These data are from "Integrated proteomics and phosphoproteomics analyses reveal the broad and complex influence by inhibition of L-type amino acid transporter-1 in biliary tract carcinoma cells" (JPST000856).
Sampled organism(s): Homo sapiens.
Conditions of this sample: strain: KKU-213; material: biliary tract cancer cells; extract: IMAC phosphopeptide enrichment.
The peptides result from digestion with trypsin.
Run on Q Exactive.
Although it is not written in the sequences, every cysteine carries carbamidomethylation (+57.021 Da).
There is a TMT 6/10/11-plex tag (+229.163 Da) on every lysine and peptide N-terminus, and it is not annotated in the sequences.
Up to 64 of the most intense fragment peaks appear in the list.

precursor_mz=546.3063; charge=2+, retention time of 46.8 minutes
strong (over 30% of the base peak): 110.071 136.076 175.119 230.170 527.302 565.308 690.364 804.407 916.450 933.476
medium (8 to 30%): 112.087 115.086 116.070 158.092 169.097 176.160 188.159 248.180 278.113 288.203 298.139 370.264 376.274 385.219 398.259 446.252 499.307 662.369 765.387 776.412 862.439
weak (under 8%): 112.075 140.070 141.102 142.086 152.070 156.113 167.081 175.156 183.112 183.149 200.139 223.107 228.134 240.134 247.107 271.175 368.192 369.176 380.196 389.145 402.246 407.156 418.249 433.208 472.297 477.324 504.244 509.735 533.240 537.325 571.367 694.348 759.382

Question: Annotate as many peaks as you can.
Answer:
175.119 → y1
288.203 → y2
402.246 → y3
565.308 → y4
527.302 → b3
690.364 → b4
804.407 → b5
158.092 → y1-17
271.175 → y2-17
385.219 → y3-17
499.307 → a3
662.369 → a4
776.412 → a5
112.087 → immonium R-17
136.076 → immonium Y
230.170 → intact tag

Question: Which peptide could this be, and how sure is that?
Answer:
* Q[Deamidated]APYNIR | 90%

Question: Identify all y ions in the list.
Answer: y1, y2, y3 and y4.

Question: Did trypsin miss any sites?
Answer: There are none.